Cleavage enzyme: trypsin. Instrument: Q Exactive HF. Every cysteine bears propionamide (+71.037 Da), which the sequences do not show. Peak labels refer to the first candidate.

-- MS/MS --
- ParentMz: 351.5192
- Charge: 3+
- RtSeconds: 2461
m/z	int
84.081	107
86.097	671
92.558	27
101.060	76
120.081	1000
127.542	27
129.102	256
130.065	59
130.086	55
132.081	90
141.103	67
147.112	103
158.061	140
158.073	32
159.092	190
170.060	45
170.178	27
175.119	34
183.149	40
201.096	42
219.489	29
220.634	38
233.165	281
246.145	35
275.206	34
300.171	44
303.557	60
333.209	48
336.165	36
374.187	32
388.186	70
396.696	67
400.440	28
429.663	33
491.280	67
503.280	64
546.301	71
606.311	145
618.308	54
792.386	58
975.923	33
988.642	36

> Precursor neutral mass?
Computed: 1051.536 Da. Method: (m/z − 1.00728) × 3.

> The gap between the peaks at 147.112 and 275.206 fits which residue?
They sit 128.094 apart, and that matches lysine (K) (residue mass 128.095).

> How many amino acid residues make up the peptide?
The peptide has 8 residues.

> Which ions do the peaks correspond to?
147.11 is y1 +K, 275.21 is y2 +K, 491.28 is y4 +SE, 246.15 is y4++, 606.31 is y5 +D, 300.17 is b2 +IW, 129.10 is y1-H2O, 130.09 is y1-NH3, 84.08 is imm. K-NH3, 86.10 is imm. L/I, 120.08 is imm. F, 159.09 is imm. W

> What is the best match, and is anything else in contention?
IWFDSEKK
Match probability: 0.98
Not ruled out: none

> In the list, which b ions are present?
b2.